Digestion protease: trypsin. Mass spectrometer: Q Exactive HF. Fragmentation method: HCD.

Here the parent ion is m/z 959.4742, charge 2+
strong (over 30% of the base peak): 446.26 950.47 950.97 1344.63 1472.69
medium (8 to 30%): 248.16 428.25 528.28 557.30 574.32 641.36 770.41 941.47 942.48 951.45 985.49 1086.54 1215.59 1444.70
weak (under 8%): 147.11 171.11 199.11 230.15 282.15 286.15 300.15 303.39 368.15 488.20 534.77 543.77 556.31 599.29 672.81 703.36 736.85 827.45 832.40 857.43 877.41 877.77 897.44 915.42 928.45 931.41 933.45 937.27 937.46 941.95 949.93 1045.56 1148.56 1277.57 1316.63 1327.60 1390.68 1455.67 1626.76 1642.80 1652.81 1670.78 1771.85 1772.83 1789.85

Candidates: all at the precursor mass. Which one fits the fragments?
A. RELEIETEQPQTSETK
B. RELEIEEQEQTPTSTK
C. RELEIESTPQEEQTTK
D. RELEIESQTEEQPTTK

Selected: D, RELEIESQTEEQPTTK.

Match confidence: 0.99
Fragment annotation:
1472.69  b12+
446.26  y4+
950.97  precursor-NH3++
1344.63  b11+
950.47  precursor-H2O++
1215.59  b10+
248.16  y2+
1444.70  a12+
770.41  b6+
557.30  y5-NH3+
985.49  b8+
428.25  y4-H2O+
1086.54  b9+
528.28  b4+
641.36  b5+
574.32  y5+
282.15  PTT-H2O internal
703.36  y6+
1670.78  b14+
556.31  y5-H2O+
147.11  y1+
933.45  y8+
1316.63  a11+
1455.67  b12-NH3+
1390.68  y12+
877.41  b15-H2O++
1771.85  b15+
832.40  y7+
857.43  b7+
1277.57  y11+
230.15  y2-H2O+
736.85  b12++
300.15  PTT internal
1642.80  a14+
1327.60  b11-NH3+
199.11  PT internal
488.20  QTEE internal
672.81  b11++
286.15  b2+
599.29  b10-H2O++
543.77  b9++
171.11  PT-CO internal
534.77  b9-H2O++